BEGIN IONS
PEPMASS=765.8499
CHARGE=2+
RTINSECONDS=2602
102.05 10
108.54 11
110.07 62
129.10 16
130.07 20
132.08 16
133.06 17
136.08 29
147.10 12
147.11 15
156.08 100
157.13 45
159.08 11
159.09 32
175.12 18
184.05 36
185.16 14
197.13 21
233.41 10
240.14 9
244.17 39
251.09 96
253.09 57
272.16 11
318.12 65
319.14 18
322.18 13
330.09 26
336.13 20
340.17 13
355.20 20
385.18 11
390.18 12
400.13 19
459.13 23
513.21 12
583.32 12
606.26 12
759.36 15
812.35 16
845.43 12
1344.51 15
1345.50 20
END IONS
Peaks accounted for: y1+ +H = 156.08; y2+ +Y = 319.14; y3+ +A = 390.18; y5+ +TD = 606.26; b2+ +DH = 253.09; b3+ +M[+15.9949] = 400.13; b4+ +I = 513.21; b7+ +LDA = 812.35; b3-CH4SO+ = 336.13; immonium H = 110.07; immonium Y = 136.08
Call: DHM[+15.9949]ILDALTDAYH
P(correct): 99%
Modifications: oxidation on M3; Chemical formula: C66H99N17O23S; Share of listed intensity explained: 34%; Cleavages seen: 8 of 12; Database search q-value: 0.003; Precursor neutral mass: 1529.685 Da; Cleavage: one end was not made by the enzyme; Order not fixed by the main ion series: D1-H2, L5-A7, T9-D10

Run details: Protein cleavage by trypsin. The spectra come from Q Exactive HF, and fragmentation was by HCD.